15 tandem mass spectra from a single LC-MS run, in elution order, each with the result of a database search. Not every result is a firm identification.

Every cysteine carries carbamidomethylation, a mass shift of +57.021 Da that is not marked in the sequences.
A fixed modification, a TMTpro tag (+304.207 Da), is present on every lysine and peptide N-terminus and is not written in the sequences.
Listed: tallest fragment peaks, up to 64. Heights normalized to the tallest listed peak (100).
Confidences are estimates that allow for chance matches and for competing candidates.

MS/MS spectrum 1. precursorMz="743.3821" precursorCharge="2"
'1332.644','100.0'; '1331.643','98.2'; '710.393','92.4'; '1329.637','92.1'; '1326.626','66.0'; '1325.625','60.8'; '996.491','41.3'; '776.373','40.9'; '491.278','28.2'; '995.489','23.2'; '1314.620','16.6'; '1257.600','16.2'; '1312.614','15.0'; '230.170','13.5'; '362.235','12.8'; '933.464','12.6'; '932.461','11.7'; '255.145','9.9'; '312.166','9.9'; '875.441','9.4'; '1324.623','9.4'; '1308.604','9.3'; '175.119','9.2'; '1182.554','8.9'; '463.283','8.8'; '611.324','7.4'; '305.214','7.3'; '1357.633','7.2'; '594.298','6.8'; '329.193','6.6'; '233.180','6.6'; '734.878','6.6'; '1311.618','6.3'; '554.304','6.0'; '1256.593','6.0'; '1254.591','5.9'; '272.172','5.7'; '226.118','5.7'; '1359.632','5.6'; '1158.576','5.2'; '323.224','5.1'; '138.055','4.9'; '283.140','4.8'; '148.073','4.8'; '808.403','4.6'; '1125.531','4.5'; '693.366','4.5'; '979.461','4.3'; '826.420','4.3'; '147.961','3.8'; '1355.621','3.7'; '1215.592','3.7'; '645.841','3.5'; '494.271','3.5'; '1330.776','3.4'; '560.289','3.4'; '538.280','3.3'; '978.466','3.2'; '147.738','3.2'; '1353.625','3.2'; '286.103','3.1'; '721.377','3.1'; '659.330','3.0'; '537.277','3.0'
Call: GEP(ox)GDVGPQGPR, 70%
Ion assignments:
- y1, 175.119
- y2-NH3, 255.145
- y2, 272.172
- int. GPQ, 283.140
- int. P(ox)GD, 286.103
- whole tag, 305.214
- y3-NH3, 312.166
- y3, 329.193
- b1, 362.235
- a2, 463.283
- b2, 491.278
- y5-NH3, 537.277
- y5, 554.304
- y6-NH3, 594.298
- y6, 611.324
- y7-NH3, 693.366
- y7, 710.393
- b5, 776.373
- b6, 875.441
- b7, 932.461
- b7 M+1, 933.464
- y10-NH3, 978.466
- y10, 995.489

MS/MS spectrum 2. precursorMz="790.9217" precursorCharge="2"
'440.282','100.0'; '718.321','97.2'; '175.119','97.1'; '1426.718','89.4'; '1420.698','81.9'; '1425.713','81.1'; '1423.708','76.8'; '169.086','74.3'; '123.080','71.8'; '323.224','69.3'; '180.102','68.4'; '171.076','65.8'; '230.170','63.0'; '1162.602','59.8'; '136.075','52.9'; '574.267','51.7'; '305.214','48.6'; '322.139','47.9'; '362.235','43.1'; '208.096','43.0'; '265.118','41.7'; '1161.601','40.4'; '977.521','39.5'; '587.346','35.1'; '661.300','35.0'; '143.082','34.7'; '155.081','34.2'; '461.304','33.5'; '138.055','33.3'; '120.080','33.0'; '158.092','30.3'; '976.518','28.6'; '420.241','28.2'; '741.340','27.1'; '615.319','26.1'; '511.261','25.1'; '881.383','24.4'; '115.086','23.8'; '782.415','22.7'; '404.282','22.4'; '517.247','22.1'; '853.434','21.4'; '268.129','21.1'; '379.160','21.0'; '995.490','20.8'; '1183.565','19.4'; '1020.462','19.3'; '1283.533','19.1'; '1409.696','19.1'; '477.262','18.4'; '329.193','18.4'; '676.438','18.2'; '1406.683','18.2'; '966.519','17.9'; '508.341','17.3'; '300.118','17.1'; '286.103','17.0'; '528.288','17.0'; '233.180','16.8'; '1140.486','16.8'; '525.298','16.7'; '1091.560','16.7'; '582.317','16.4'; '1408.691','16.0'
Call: N(deam)ANTFISPQQR, 98%
Mass error: +0.6 ppm
Ion assignments:
- imm F, 120.080
- y1-NH3, 158.092
- y1, 175.119
- whole tag, 305.214
- b1, 420.241
- y4-NH3, 511.261
- y4, 528.288
- y5, 615.319
- b5, 853.434
- b6, 966.519
- y8, 976.518
- y10, 1161.601

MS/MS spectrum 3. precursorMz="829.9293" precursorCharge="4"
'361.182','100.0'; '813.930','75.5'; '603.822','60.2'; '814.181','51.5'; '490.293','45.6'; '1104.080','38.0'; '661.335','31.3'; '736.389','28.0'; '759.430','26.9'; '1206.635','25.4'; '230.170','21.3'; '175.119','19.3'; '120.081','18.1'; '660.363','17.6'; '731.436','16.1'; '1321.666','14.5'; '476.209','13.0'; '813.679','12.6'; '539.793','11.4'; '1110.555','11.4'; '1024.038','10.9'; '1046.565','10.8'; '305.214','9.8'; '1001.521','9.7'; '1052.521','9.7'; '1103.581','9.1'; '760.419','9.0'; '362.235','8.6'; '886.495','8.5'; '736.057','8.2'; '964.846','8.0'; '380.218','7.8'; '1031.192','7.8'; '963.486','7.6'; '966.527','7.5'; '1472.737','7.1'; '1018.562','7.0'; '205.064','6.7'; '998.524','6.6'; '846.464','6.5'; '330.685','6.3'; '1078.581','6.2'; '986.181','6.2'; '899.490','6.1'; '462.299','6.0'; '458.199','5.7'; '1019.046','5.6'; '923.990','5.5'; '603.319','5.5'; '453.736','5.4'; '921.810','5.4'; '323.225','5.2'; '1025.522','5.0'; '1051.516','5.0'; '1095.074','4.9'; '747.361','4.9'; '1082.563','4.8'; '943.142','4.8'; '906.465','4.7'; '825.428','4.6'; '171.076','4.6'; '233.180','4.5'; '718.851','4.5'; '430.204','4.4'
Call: GQP(ox)GVM(ox)GFP(ox)GP(ox)KGNDGAP(ox)GKNGER, 40%
Ion assignments:
- imm F, 120.081
- y1, 175.119
- whole tag, 305.214
- y3, 361.182
- b1, 362.235
- y4-NH3, 458.199
- a2, 462.299
- b2, 490.293
- b4, 660.363
- a5, 731.436
- y16+++, 736.389
- b5, 759.430
- parent-CH4SO++++, 813.930
- parent-CH4SO++++ M+1, 814.181
- parent-H2O++++, 825.428
- b7-CH4SO, 899.490
- b6, 906.465
- y22+++, 943.142
- b7, 963.486
- b21+++, 986.181
- y14++, 1019.046
- a8, 1082.563
- y16-H2O++, 1095.074
- y16++, 1104.080
- b8, 1110.555

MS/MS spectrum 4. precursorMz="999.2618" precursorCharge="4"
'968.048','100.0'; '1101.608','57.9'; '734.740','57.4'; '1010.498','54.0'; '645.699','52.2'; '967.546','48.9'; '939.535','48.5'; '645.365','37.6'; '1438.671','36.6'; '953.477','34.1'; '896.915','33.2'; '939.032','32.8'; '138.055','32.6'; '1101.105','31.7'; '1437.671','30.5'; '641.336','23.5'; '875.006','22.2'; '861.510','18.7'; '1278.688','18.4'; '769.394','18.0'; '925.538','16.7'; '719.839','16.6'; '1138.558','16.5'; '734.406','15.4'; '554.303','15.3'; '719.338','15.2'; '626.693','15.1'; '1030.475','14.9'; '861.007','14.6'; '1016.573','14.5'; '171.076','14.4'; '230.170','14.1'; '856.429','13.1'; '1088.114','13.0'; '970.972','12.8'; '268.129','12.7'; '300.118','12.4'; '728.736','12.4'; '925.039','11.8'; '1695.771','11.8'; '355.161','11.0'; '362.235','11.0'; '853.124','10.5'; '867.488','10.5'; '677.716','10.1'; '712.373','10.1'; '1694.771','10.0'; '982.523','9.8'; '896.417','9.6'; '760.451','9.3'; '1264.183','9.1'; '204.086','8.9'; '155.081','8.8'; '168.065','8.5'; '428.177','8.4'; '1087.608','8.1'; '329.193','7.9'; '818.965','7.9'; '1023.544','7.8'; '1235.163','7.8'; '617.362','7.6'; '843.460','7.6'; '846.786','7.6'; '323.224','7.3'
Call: GIKGHRGFSGLQGP(ox)P(ox)GP(ox)P(ox)GSP(ox)GEQGPSGASGPAGPR, 25%
Ion assignments:
- int. P(ox)GE, 300.118
- y3, 329.193
- b1, 362.235
- int. P(ox)GEQ, 428.177
- y6, 554.303
- y7, 641.336
- y8, 712.373
- y16++, 719.338
- y16++ M+1, 719.839
- y9, 769.394
- b20+++, 853.124
- y10, 856.429
- y11, 953.477
- y12, 1010.498
- y13, 1138.558
- y16, 1437.671
- y31-NH3++, 1438.671
- y19, 1694.771
- y19 M+1, 1695.771

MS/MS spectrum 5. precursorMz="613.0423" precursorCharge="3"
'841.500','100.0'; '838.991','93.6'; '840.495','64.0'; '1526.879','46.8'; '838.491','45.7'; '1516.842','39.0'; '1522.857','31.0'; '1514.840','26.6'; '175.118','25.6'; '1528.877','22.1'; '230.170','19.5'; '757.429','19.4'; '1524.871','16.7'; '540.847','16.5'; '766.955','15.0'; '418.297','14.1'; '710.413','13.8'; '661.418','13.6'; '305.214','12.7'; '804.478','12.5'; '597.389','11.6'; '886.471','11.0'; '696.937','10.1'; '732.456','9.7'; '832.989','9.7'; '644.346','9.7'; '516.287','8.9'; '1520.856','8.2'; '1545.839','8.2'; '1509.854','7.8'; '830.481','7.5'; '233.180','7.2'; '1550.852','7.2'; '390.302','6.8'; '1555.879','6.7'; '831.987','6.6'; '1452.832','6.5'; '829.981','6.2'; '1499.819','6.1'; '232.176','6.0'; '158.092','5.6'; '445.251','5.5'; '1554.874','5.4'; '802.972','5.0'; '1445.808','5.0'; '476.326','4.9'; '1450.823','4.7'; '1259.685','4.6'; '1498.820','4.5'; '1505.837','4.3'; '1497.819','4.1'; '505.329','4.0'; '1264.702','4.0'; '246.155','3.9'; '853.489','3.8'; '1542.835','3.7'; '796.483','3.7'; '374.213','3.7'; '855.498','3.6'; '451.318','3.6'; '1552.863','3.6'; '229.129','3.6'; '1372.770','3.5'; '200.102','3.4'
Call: LSKE(me)LQAAQAR, 50%
Ion assignments:
- y1-NH3, 158.092
- y1, 175.118
- y2-NH3, 229.129
- y2, 246.155
- whole tag, 305.214
- y3, 374.213
- a1, 390.302
- b1, 418.297
- y4, 445.251
- b2, 505.329
- y5, 516.287
- b4++, 540.847
- b5++, 597.389
- y6, 644.346
- b6++, 661.418
- b7++, 696.937
- y10++, 710.413
- b8++, 732.456
- y7, 757.429
- b9++, 796.483

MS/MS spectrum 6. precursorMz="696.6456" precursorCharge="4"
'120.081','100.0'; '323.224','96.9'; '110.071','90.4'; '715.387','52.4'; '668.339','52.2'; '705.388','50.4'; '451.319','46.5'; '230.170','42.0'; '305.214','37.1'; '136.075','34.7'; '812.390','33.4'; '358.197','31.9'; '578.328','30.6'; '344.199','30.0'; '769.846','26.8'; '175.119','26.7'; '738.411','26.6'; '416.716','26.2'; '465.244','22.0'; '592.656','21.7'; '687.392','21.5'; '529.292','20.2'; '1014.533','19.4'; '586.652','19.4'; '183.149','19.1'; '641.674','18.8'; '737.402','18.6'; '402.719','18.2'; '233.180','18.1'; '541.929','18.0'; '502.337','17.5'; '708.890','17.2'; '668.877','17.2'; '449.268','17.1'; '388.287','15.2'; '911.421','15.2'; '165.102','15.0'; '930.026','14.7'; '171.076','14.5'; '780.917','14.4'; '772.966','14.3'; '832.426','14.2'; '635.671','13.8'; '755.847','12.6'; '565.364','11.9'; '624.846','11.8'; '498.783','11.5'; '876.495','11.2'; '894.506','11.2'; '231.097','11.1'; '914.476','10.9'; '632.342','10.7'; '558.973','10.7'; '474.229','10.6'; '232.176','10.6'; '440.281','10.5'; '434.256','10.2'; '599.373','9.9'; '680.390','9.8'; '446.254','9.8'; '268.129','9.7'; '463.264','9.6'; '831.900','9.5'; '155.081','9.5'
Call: no peptide assigned

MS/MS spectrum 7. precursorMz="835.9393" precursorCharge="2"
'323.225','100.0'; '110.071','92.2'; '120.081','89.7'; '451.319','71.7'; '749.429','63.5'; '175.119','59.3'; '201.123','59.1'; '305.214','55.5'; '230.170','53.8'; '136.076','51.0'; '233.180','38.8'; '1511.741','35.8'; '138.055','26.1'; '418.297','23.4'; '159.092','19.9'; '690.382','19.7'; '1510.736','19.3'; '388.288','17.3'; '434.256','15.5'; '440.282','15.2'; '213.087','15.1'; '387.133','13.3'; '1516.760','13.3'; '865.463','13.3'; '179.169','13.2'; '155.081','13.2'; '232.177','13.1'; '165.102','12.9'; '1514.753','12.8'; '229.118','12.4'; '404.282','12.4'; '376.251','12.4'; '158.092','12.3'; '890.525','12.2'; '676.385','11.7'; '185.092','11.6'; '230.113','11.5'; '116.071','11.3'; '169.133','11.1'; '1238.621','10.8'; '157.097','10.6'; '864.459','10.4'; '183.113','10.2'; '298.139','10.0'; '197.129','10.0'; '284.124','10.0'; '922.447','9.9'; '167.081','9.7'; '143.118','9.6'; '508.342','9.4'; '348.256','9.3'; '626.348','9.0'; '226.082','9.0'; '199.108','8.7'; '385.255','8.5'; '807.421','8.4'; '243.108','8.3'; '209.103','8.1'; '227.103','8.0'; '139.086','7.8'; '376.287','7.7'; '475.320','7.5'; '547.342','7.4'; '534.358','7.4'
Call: EIMEN(deam)YNIALR, 99%
Mass error: -1.8 ppm
Ion assignments:
- imm Y, 136.076
- y1-NH3, 158.092
- y1, 175.119
- whole tag, 305.214
- b1, 434.256
- b2, 547.342
- y6, 749.429
- b4, 807.421
- y7, 864.459
- b5, 922.447

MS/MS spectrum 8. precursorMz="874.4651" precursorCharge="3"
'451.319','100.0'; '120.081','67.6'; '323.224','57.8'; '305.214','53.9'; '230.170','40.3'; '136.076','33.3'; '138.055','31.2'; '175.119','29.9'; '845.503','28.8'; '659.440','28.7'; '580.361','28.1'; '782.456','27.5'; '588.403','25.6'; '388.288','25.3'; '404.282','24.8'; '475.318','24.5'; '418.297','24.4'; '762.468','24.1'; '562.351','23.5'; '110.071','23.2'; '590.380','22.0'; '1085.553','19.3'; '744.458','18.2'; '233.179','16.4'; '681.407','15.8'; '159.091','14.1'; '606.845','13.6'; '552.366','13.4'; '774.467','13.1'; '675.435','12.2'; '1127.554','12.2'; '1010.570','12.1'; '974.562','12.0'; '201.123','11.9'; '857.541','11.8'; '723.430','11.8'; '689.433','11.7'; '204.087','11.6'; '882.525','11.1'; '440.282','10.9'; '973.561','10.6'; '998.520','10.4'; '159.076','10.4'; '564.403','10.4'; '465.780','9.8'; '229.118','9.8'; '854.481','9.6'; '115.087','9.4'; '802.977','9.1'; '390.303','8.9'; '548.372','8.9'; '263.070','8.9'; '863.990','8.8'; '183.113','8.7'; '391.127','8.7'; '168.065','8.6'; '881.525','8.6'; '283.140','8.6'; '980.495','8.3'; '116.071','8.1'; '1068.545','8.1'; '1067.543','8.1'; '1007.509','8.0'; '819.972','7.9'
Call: LGIAN(deam)AQM(ox)DFQVEVTTEK picked at isotope +2, 90%
Ion assignments:
- imm F, 120.081
- whole tag, 305.214
- a1, 390.303
- int. QM(ox)D, 391.127
- b1, 418.297
- y1, 451.319
- b2, 475.318
- y2-H2O, 562.351
- y2, 580.361
- b3, 588.403
- b4, 659.440
- y3, 681.407
- b5, 774.467
- y4, 782.456
- b6, 845.503
- y5, 881.525
- y5 M+1, 882.525
- b7, 973.561
- b7 M+1, 974.562
- y6, 1010.570

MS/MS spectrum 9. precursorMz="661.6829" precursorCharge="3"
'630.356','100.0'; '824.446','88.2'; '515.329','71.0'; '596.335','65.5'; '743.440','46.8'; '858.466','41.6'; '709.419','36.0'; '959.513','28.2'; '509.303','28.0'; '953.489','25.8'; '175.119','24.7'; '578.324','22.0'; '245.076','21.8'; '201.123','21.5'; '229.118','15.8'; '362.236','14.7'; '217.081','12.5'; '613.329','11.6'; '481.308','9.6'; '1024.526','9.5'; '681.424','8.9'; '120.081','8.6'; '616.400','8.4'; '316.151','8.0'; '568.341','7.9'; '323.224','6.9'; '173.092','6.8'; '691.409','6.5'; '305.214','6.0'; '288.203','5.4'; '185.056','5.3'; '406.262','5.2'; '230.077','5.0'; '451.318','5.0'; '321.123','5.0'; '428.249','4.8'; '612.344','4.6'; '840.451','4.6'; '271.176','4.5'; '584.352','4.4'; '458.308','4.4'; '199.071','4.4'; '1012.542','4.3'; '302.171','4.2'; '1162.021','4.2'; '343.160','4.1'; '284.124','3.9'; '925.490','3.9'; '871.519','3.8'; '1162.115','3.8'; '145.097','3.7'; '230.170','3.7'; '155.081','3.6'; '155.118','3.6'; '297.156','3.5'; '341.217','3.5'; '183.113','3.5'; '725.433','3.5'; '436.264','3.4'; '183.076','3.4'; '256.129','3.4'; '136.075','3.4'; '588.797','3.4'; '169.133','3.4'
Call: GFSLDEATN(deam)LN(deam)GGLLR, 99%
Mass error: -0.6 ppm
Ion assignments:
- imm F, 120.081
- int. AT-CO, 145.097
- int. AT-H2O, 155.081
- int. AT, 173.092
- y1, 175.119
- int. SL-H2O, 183.113
- int. TN(deam)-H2O, 199.071
- int. SL, 201.123
- int. TN(deam), 217.081
- int. LD, 229.118
- int. N(deam)GG, 230.077
- int. DE, 245.076
- y2-NH3, 271.176
- y2, 288.203
- whole tag, 305.214
- int. SLD, 316.151
- int. GGLL, 341.217
- int. LN(deam)GG, 343.160
- b1, 362.236
- y4, 458.308
- a2, 481.308
- b2, 509.303
- y5, 515.329
- a3, 568.341
- b3-H2O, 578.324
- b3, 596.335
- y6-NH3, 613.329
- y6, 630.356
- a4, 681.424
- b4-H2O, 691.409
- b4, 709.419
- y7, 743.440
- b5, 824.446
- y8, 858.466
- a6, 925.490
- b6, 953.489
- y9, 959.513
- y10-H2O, 1012.542
- b7, 1024.526

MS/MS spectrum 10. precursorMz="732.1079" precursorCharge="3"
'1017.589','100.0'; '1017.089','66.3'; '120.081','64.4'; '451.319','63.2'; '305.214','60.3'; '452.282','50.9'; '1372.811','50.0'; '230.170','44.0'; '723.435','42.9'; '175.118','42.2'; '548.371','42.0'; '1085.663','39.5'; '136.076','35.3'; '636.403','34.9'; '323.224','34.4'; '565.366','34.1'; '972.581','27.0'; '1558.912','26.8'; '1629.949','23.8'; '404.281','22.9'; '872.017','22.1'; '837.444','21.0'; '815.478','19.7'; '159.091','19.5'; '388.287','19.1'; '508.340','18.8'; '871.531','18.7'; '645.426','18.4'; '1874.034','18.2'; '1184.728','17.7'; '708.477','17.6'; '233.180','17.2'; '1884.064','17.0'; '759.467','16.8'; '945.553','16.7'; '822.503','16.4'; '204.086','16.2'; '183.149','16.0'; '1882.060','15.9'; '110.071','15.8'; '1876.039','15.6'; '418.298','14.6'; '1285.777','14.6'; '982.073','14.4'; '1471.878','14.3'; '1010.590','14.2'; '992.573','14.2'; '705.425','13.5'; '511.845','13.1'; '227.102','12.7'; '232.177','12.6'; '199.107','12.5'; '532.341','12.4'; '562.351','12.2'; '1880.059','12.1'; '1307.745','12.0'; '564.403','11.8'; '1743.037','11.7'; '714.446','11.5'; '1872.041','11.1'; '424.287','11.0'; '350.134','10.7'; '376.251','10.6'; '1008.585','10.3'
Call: FLASVSTVLTSKYR(me), 25%
Ion assignments:
- imm F, 120.081
- imm Y, 136.076
- whole tag, 305.214
- a1, 424.287
- b1, 452.282
- b2, 565.366
- b3, 636.403
- b4-H2O, 705.425
- b4, 723.435
- y12++, 815.478
- b5, 822.503
- y4, 871.531
- y13++, 872.017
- y5, 972.581
- b7-H2O, 992.573
- b7, 1010.590
- y6, 1085.663
- y7, 1184.728
- y8, 1285.777
- y9, 1372.811
- y10, 1471.878
- y11, 1558.912
- y12, 1629.949
- y13, 1743.037

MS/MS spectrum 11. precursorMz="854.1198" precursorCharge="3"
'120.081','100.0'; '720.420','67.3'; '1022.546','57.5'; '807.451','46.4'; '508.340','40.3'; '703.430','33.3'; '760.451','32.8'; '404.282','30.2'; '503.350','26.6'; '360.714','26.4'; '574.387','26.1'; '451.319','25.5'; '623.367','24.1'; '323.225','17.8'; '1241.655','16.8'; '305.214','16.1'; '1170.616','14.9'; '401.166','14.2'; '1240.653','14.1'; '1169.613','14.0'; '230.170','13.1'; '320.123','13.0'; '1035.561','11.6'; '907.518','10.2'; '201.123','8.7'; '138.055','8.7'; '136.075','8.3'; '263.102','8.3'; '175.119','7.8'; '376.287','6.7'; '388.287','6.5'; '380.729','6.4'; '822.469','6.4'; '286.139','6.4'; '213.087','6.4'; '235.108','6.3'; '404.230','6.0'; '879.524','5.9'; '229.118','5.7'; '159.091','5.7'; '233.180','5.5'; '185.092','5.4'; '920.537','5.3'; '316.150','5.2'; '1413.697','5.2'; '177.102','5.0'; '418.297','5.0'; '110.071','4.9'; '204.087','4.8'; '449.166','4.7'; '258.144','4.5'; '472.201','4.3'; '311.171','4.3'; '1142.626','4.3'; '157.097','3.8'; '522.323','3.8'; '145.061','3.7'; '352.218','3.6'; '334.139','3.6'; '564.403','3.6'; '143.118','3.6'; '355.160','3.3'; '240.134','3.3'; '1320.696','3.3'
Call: VVAEGFDFAN(deam)GIN(deam)ISPDGK, 90%
Mass error: +0.9 ppm
Ion assignments:
- imm F, 120.081
- int. SP-CO, 157.097
- int. SP, 185.092
- int. IS, 201.123
- int. PD, 213.087
- int. IN(deam), 229.118
- int. FD-CO, 235.108
- int. FD, 263.102
- int. N(deam)GI, 286.139
- whole tag, 305.214
- int. N(deam)IS, 316.150
- int. GFD, 320.123
- int. EGF, 334.139
- y4++, 360.714
- a1, 376.287
- int. N(deam)GIN(deam), 401.166
- y5++, 404.230
- b1, 404.282
- int. EGFD, 449.166
- y1, 451.319
- b2, 503.350
- y2, 508.340
- b3, 574.387
- y3, 623.367
- b4, 703.430
- y4, 720.420
- b5, 760.451
- y5, 807.451
- a6, 879.524
- b6, 907.518
- y6, 920.537
- b7, 1022.546
- y7, 1035.561
- b8, 1169.613
- b8 M+1, 1170.616
- b9, 1240.653
- b9 M+1, 1241.655
- y10, 1320.696

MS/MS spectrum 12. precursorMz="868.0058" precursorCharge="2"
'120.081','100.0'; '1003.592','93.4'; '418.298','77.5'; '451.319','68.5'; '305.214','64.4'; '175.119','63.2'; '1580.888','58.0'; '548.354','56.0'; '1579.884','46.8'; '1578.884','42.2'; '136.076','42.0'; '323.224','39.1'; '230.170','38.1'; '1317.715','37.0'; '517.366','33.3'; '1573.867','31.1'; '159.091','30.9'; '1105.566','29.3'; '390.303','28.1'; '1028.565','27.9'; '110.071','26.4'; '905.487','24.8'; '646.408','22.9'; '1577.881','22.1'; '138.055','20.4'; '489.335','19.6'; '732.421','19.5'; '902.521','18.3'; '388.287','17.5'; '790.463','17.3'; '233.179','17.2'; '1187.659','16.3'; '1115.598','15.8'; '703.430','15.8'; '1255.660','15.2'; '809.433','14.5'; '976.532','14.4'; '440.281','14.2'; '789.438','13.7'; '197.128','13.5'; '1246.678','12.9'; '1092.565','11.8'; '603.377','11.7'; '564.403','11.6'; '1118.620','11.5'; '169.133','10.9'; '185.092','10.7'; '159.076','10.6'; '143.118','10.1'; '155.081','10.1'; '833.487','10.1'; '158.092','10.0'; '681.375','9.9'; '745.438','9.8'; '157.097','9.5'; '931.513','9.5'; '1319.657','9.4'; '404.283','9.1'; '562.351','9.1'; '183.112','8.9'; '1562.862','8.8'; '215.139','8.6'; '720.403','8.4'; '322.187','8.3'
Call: IAQN(deam)GILGDFIIR, 99%
Mass error: -1.7 ppm
Ion assignments:
- imm F, 120.081
- y1-NH3, 158.092
- y1, 175.119
- whole tag, 305.214
- a1, 390.303
- b1, 418.298
- b2, 489.335
- y4, 548.354
- y6, 720.403
- b4, 732.421
- b5, 789.438
- y7, 833.487
- b6, 902.521
- y9, 1003.592
- y10, 1118.620
- b9, 1187.659
- y11, 1246.678
- y12, 1317.715

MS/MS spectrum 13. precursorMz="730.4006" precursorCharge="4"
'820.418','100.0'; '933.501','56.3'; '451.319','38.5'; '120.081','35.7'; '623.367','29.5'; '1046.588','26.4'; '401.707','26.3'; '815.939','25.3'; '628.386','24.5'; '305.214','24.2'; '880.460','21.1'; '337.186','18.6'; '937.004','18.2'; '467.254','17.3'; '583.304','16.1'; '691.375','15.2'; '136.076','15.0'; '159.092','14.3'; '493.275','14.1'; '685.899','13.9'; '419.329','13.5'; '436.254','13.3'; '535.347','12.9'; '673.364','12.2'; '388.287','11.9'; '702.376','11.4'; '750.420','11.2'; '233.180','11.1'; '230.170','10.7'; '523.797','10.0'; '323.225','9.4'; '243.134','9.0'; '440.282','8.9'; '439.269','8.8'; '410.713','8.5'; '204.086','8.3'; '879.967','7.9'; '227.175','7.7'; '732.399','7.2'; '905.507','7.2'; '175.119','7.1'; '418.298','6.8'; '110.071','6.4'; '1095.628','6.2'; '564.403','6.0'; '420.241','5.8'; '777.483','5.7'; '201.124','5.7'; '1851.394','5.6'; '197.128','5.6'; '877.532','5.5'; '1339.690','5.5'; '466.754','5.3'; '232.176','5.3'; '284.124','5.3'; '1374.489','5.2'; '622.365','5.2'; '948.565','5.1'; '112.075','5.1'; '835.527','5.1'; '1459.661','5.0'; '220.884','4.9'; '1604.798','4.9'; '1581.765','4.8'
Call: unidentified

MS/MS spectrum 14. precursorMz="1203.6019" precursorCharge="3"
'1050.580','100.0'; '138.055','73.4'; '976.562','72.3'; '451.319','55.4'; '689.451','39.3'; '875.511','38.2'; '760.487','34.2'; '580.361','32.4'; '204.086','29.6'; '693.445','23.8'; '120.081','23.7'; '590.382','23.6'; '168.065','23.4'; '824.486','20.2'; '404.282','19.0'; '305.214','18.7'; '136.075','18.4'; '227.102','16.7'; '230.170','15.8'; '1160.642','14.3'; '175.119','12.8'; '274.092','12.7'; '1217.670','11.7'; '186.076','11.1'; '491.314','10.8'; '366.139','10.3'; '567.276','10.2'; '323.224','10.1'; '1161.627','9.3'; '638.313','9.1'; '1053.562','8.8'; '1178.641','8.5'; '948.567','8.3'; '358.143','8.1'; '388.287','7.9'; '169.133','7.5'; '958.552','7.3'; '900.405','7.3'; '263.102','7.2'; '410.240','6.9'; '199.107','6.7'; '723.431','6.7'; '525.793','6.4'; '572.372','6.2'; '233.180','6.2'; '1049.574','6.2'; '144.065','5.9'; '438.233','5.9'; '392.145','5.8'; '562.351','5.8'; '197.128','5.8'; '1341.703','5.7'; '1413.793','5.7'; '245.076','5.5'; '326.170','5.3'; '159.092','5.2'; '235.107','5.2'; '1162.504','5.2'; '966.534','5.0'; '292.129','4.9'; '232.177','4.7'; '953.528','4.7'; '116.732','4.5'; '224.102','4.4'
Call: VSVVAN(deam)TPSGPVEAFDFDEYQPEMLEK picked at isotope +1, 90%
Ion assignments:
- imm F, 120.081
- imm Y, 136.075
- int. PV-CO, 169.133
- int. PV, 197.128
- int. TP, 199.107
- int. PE, 227.102
- int. FD-CO, 235.107
- int. DE, 245.076
- int. FD, 263.102
- int. YQ, 292.129
- whole tag, 305.214
- int. PVE, 326.170
- int. PEM, 358.143
- int. FDE, 392.145
- b1, 404.282
- int. PSGPV, 438.233
- y1, 451.319
- b2, 491.314
- y6++, 525.793
- y2-H2O, 562.351
- int. PSGPVE, 567.276
- b3-H2O, 572.372
- y2, 580.361
- b3, 590.382
- b4, 689.451
- y3, 693.445
- b5, 760.487
- y4, 824.486
- b6, 875.511
- a7, 948.567
- y5, 953.528
- b7-H2O, 958.552
- b7, 976.562
- y6, 1050.580
- b9, 1160.642
- y7, 1178.641
- b10, 1217.670
- y8, 1341.703
- b12, 1413.793

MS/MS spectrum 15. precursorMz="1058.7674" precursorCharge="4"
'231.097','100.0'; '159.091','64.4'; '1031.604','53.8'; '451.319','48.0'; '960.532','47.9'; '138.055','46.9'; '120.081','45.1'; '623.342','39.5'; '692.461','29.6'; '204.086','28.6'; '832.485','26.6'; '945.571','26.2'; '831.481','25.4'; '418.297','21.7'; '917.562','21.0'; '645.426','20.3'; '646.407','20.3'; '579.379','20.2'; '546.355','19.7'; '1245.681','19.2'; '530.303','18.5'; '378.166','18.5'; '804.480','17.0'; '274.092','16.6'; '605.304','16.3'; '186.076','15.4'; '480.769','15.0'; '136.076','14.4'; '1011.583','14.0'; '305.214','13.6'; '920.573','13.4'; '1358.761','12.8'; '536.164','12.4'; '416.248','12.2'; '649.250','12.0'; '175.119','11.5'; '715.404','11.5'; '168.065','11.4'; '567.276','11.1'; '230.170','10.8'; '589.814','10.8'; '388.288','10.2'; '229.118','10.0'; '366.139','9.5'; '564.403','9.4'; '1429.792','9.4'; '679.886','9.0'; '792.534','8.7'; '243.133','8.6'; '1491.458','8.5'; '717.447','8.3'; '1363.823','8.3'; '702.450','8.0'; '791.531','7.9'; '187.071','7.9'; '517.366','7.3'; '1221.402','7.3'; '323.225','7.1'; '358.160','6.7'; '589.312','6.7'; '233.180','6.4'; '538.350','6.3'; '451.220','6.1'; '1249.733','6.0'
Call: LQVGEEVWLAVNDYYDM(ox)VGIQGSDSVFSGFLLFPD picked at isotope +2, 50% or LQVGEEVWLAVN(deam)DYYDM(ox)VGIQGSDSVFSGFLLFPD picked at isotope +1, 30% or LQVGEEVWLAVNDYYDM(ox)VGIQ(deam)GSDSVFSGFLLFPD picked at isotope +1, 5%
Ion assignments under the best match:
- imm F, 120.081
- imm Y, 136.076
- imm W, 159.091
- y2, 231.097
- whole tag, 305.214
- int. EEV, 358.160
- y3, 378.166
- b1, 418.297
- b2, 546.355
- b3, 645.426
- b4, 702.450
- b5, 831.481
- b5 M+1, 832.485
- b6, 960.532
- b8, 1245.681
- b9, 1358.761
- b10, 1429.792

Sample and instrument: The sample was prepared from Homo sapiens. Proteins were subjected to digestion with trypsin. Peptides were fragmented with HCD and the spectra were recorded on Orbitrap Exploris 480.